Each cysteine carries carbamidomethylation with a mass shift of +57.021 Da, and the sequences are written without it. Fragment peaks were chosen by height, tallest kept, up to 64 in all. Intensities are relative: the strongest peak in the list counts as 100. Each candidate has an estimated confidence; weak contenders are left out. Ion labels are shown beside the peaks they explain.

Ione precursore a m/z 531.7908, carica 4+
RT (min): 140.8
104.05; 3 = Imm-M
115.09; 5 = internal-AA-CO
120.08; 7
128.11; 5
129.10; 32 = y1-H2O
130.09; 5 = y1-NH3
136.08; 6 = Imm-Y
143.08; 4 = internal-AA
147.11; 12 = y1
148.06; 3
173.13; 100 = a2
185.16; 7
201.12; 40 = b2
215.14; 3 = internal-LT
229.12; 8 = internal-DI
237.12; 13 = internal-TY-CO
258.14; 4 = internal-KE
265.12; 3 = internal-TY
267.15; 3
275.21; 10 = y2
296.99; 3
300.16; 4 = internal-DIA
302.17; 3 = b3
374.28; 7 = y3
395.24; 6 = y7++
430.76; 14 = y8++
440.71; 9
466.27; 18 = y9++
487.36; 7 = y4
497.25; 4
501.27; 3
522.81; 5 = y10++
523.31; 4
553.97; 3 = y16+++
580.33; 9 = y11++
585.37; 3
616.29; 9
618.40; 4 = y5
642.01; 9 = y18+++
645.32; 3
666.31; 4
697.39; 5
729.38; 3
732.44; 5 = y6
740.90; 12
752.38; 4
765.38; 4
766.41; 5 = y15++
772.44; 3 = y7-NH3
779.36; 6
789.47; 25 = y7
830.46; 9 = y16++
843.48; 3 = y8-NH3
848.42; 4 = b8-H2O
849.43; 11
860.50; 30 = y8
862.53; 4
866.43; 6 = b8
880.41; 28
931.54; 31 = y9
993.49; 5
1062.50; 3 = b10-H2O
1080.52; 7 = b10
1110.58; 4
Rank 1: SLTYKESGVDIAAGNMLVKK - 0.99
Calculated mass: 2123.1296 Da | Mass error: +2.1 ppm | Intensity explained: 76% | Protein's organism: Homo sapiens | Observed mass: 2123.134 Da | Order not shown by the fragments: S1-L2, E6-G8

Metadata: Species: Homo sapiens. Sample details: strain: HCC1937; material: cells; extract: HLA class I bound peptides (immunoprecipitation); method: Q Exactive. Peptides were fragmented with HCD.